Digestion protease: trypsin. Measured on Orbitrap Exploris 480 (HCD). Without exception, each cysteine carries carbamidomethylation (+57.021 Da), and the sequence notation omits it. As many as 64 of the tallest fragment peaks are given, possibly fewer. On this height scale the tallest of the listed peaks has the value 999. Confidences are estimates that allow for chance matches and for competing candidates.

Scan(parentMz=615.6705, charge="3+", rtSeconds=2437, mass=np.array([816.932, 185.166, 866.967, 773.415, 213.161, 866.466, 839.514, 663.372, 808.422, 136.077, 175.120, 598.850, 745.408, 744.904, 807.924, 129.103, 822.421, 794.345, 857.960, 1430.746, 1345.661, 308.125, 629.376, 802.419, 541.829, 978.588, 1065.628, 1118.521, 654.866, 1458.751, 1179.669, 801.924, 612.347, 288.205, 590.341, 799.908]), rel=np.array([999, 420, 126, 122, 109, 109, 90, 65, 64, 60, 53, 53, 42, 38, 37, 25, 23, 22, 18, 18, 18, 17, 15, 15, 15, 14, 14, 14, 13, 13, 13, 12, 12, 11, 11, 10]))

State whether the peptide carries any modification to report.
Modifications to report: none.

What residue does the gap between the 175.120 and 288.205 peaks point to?
The spacing of 113.085 matches leucine or isoleucine (L/I), whose residue mass is 113.084.

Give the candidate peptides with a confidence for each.
LVSGYENSRPININLR
Match probability: 99%

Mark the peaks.
y(14)^2 (816.932); a(2) (185.166); y(15)^2 iso1 (866.967); y(13)^2 (773.415); b(2) (213.161); y(15)^2 (866.466); y(7) (839.514); y(11)^2 (663.372); y(14)-17^2 (808.422); immonium Y (136.077); y(1) (175.120); y(10)^2 (598.850); y(12)^2 iso1 (745.408); y(12)^2 (744.904); y(14)-18^2 (807.924); y(15)-17^2 (857.960); internal SGY (308.125); y(5) (629.376); y(9)^2 (541.829); y(8)-17 (978.588); y(9)-17 (1065.628); y(10)-17 (1179.669); y(5)-17 (612.347); y(2) (288.205); y(10)-17^2 (590.341)

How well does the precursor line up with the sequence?
The theoretical m/z is 615.6708, which gives an error of -0.4 ppm.

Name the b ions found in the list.
b2.